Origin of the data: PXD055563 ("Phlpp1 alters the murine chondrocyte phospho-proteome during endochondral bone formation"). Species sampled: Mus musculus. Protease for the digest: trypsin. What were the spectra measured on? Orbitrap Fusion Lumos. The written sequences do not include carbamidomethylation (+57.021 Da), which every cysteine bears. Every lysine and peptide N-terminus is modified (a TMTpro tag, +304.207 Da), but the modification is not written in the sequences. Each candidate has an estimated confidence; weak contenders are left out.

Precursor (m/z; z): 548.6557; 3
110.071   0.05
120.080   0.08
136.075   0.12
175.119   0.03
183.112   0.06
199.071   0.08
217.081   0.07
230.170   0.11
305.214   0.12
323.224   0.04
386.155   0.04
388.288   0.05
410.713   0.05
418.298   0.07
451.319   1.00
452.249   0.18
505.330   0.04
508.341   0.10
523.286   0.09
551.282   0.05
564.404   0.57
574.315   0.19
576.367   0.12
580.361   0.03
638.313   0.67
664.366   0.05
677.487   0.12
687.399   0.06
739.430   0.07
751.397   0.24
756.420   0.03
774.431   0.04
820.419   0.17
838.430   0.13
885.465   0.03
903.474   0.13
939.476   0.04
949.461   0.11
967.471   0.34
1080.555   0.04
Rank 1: M(ox)ADLSELLK
ID confidence: 99%
Runners-up: n/a
Modifications: oxidation on M1; Monoisotopic mass: 1642.9461 Da; Error: -0.5 ppm; Matched intensity: 78%; Bonds covered: 8 of 8; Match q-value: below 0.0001; Protein match: Heme oxygenase 2 (Hmox2, O70252); Species: Mus musculus; Precursor neutral mass: 1642.945 Da
Peak labels:
int SE-18 199.071
int SE 217.081
whole tag 305.214
y1 451.319
b1 452.249
b2 523.286
y2 564.404
b3-64 574.315
b3 638.313
y3 677.487
b4-64 687.399
b4 751.397
b5-64 774.431
b5-18 820.419
b5 838.430
b6-64 903.474
a6 939.476
b6-18 949.461
b6 967.471
b7 1080.555